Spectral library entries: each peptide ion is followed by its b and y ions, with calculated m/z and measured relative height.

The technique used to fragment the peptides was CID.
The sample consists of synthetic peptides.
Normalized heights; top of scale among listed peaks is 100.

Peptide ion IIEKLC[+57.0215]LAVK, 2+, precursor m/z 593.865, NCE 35
[
227.175,16 b(2)
246.181,8 y(2)
295.670,1 y(5)++
317.218,8 y(3)
352.212,1 y(6)++
356.218,8 b(3)
379.217,1 b(6)++
416.260,12 y(7)++
430.302,8 y(4)
435.760,1 b(7)++
480.781,50 y(8)++
484.313,7 b(4)
520.812,2 b(9)++
537.323,40 y(9)++
590.333,1 y(5)
597.397,1 b(5)
703.417,75 y(6)
757.428,5 b(6)
831.512,44 y(7)
870.512,25 b(7)
941.549,23 b(8)
960.555,100 y(8)
1040.617,29 b(9)
1073.639,3 y(9)
]

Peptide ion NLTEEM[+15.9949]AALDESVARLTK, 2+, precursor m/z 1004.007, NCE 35
[
329.182,2 b(3)
361.245,6 y(3)
458.225,5 b(4)
517.346,10 y(4)
566.322,2 y(10)++
587.267,10 b(5)
588.383,19 y(5)
637.359,5 y(12)++
687.451,18 y(6)
710.877,11 y(13)++
734.303,15 b(6)
774.483,28 y(7)
775.398,26 y(14)++
805.340,14 b(7)
823.888,14 b(15)++
839.919,22 y(15)++
876.377,24 b(8)
880.430,12 b(16)++
890.443,42 y(16)++
903.526,100 y(8)
930.954,69 b(17)++
989.461,32 b(9)
1018.553,26 y(9)
1104.488,24 b(10)
1131.637,32 y(10)
1202.674,24 y(11)
1233.530,9 b(11)
1273.711,24 y(12)
1320.562,5 b(12)
1419.631,5 b(13)
1420.746,15 y(13)
1490.668,2 b(14)
1549.789,7 y(14)
1678.832,8 y(15)
1759.853,4 b(16)
1860.901,4 b(17)
]

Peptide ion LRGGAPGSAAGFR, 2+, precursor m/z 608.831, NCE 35
[
175.119,5 y(1)
270.192,16 b(2)
276.666,1 b(6)++
305.177,3 b(7)++
322.187,1 y(2)
327.214,4 b(3)
333.172,1 y(7)++
379.209,4 y(3)
381.698,6 y(8)++
384.212,5 b(9)++
384.235,5 b(4)
417.217,1 y(9)++
419.730,3 b(10)++
448.241,4 b(11)++
450.246,5 y(4)
455.272,20 b(5)
474.238,1 y(11)++
521.283,7 y(5)
552.289,15 y(12)++
552.325,15 b(6)
665.337,5 y(7)
696.379,6 b(8)
762.389,83 y(8)
767.416,13 b(9)
833.426,8 y(9)
838.453,24 b(10)
890.448,9 y(10)
895.474,23 b(11)
947.469,100 y(11)
1042.543,23 b(12)
1103.570,1 y(12)
]

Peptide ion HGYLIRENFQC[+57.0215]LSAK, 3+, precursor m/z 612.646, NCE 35
[
195.088,6 b(2)
218.150,2 y(2)
236.121,1 b(4)++
289.652,1 y(5)++
305.182,4 y(3)
353.681,1 y(6)++
358.151,4 b(3)
370.714,1 b(6)++
418.266,1 y(4)
427.215,1 y(7)++
435.235,2 b(7)++
471.235,3 b(4)
484.237,2 y(8)++
492.257,2 b(8)++
548.758,1 y(9)++
565.791,3 b(9)++
578.297,5 y(5)
584.319,4 b(5)
626.809,3 y(10)++
629.820,7 b(10)++
683.351,8 y(11)++
706.355,2 y(6)
709.835,12 b(11)++
739.893,24 y(12)++
766.377,8 b(12)++
809.893,13 b(13)++
821.424,48 y(13)++
845.412,7 b(14)++
849.935,100 y(14)++
853.424,3 y(7)
869.463,1 b(7)
967.467,2 y(8)
983.506,1 b(8)
1096.509,1 y(9)
1130.574,1 b(9)
1252.610,1 y(10)
1258.633,1 b(10)
1418.663,1 b(11)
1478.778,1 y(12)
]

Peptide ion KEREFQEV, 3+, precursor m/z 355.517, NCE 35
[
118.086,3 y(1)
129.576,1 b(2)++
207.627,1 b(3)++
247.129,1 y(2)
258.145,1 b(2)
272.148,1 b(4)++
345.682,1 b(5)++
375.187,1 y(3)
404.203,1 y(6)++
409.711,11 b(6)++
414.246,1 b(3)
468.725,1 y(7)++
474.233,100 b(7)++
522.256,1 y(4)
543.289,1 b(4)
651.298,1 y(5)
690.357,1 b(5)
]

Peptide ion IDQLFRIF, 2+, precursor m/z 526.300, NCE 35
[
166.086,15 y(1)
229.118,14 b(2)
279.170,28 y(2)
291.674,1 y(4)++
348.216,1 y(5)++
357.177,42 b(3)
387.219,18 b(6)++
412.245,39 y(6)++
435.271,54 y(3)
443.761,29 b(7)++
470.261,40 b(4)
582.340,100 y(4)
617.329,17 b(5)
695.424,53 y(5)
773.430,56 b(6)
823.482,30 y(6)
886.515,50 b(7)
938.509,11 y(7)
]

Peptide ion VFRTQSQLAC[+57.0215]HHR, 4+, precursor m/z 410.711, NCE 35
[
156.593,1 y(2)++
175.119,1 y(1)
202.126,1 b(3)++
203.761,1 y(4)+++
225.122,1 y(3)++
247.144,2 b(2)
252.650,1 b(4)++
265.134,1 y(6)+++
305.137,1 y(4)++
307.821,2 y(7)+++
312.178,1 y(2)
316.679,2 b(5)++
336.831,2 y(8)+++
340.656,4 y(5)++
360.195,1 b(6)++
379.517,1 y(9)+++
397.198,18 y(6)++
403.245,1 b(3)
413.200,1 y(10)+++
424.225,2 b(7)++
449.237,1 y(3)
461.227,3 y(7)++
465.234,42 y(11)+++
480.767,1 b(8)++
489.242,2 b(12)+++
504.293,1 b(4)
504.743,14 y(8)++
514.257,100 y(12)+++
516.285,1 b(9)++
568.773,1 y(9)++
596.301,1 b(10)++
609.267,1 y(4)
619.296,1 y(10)++
632.352,1 b(5)
664.830,1 b(11)++
680.305,1 y(5)
697.347,1 y(11)++
719.383,1 b(6)
793.389,1 y(6)
847.442,1 b(7)
921.447,1 y(7)
1008.479,1 y(8)
]

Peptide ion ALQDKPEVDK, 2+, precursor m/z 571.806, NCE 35
[
185.128,12 b(2)
262.140,21 y(2)
278.658,1 b(5)++
294.155,1 y(5)++
313.187,13 b(3)
327.184,2 b(6)++
358.203,2 y(6)++
361.208,27 y(3)
415.716,1 y(7)++
428.214,35 b(4)
441.240,11 b(8)++
479.746,61 y(8)++
490.251,6 y(4)
498.753,3 b(9)++
536.288,57 y(9)++
556.309,13 b(5)
587.304,92 y(5)
653.362,2 b(6)
715.398,82 y(6)
782.404,29 b(7)
830.425,100 y(7)
881.473,34 b(8)
958.484,48 y(8)
996.500,57 b(9)
1071.568,1 y(9)
]